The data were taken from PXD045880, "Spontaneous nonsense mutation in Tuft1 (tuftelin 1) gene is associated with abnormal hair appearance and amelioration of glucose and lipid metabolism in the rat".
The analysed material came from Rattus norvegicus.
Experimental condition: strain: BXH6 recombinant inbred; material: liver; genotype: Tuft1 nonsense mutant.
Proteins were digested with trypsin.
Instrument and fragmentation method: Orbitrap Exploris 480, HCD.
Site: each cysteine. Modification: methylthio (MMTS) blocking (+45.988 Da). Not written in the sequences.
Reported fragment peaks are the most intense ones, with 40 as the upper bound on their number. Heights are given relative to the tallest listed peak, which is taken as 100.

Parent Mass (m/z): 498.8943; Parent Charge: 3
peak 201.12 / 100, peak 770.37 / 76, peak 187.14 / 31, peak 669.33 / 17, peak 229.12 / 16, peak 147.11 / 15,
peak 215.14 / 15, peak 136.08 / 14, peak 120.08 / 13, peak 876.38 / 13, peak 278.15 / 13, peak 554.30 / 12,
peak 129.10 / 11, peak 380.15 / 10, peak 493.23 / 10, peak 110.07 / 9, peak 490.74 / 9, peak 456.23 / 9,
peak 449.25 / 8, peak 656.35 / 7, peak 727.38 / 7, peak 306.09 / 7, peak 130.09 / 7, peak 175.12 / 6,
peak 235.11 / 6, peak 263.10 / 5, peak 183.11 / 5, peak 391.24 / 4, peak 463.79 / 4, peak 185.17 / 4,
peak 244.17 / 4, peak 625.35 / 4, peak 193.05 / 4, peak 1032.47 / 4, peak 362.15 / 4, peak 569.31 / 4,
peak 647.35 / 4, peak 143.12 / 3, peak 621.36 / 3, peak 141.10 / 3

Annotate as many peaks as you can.
ion	m/z
y1 +R	175.12
y4 +GSH	456.23
y5 +L	569.31
y6 +S	656.35
y7 +A	727.38
y8 +C	876.38
y10 +GV	1032.47
b2 +TL	215.14
a2	187.14
internal-VCG	306.09
internal-LVC	362.15
H immonium	110.07

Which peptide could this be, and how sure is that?
TLVCGVCASLGSHR
Estimated confidence: 99%
Other candidates: n/a

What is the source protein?
Tripartite motif-containing protein 72 (Trim72, A0JPQ4), residues 102 to 115.

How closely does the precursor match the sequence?
Theory gives m/z 498.8943; the error is then 0.0 ppm.